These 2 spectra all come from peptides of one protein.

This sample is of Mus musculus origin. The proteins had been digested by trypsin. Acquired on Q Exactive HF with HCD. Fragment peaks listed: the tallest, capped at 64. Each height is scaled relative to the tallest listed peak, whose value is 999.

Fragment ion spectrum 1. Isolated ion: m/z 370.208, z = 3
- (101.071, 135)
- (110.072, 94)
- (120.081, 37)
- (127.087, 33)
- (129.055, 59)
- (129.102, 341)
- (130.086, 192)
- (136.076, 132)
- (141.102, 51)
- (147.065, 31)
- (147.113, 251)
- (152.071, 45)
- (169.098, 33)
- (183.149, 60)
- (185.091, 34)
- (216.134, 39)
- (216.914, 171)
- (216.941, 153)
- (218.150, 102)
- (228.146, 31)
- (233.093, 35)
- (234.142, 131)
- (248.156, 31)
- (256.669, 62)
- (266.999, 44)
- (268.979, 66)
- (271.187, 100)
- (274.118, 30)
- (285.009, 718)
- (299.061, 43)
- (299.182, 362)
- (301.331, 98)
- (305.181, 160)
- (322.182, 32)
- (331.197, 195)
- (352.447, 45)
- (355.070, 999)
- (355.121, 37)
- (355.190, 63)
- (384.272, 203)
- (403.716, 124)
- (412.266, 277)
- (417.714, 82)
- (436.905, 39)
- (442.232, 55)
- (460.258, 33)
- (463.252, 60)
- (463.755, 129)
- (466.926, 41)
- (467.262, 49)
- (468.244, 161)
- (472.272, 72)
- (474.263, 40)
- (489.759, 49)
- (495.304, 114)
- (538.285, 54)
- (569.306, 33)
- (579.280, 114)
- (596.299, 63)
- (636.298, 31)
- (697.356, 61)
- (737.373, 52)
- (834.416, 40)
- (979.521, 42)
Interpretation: RAALTQYSAK, probability 0.99
Assignments:
101.07: imm. Q
129.10: y1-H2O
130.09: y1-NH3
136.08: imm. Y
147.11: y1
218.15: y2
228.15: b2
248.16: b5-H2O++
271.19: a3
299.18: b3
305.18: y3
384.27: a4
412.27: b4
468.24: y4
495.30: b5-H2O
579.28: y5-NH3
596.30: y5
697.36: y6

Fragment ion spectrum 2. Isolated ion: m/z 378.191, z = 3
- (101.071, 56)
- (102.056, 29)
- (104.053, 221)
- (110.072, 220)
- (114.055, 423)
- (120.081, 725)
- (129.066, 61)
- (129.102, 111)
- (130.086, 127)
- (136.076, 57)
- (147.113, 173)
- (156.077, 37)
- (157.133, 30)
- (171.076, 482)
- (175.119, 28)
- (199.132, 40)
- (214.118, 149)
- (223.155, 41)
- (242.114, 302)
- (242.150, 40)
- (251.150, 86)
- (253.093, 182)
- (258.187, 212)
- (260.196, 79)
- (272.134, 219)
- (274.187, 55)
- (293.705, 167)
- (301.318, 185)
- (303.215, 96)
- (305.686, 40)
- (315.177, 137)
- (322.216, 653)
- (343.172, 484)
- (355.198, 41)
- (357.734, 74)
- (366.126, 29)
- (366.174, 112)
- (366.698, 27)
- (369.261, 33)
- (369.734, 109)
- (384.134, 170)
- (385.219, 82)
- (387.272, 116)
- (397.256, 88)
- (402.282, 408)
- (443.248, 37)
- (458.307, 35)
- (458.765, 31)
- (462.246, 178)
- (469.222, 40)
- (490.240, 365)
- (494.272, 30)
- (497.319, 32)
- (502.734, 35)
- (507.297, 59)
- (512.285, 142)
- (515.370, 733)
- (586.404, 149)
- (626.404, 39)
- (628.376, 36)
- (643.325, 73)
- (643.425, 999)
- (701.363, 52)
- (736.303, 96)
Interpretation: RDAFMDHLK, probability 0.99
Assignments:
104.05: imm. M
110.07: imm. H
120.08: imm. F
129.10: y1-H2O
130.09: y1-NH3
147.11: y1
199.13: y3++
260.20: y2
272.13: b2
315.18: a3
343.17: b3
366.17: DHL internal
384.13: MDH internal
397.26: y3
462.25: a4
490.24: b4
494.27: y4-H2O
512.29: y4
643.33: y5
736.30: b6

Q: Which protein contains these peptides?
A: SRC kinase signaling inhibitor 1 (Srcin1, Q9QWI6).

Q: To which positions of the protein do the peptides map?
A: RDAFMDHLK (114-122), RAALTQYSAK (986-995).

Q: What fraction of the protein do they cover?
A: Covered residues: 19/1250 (2%).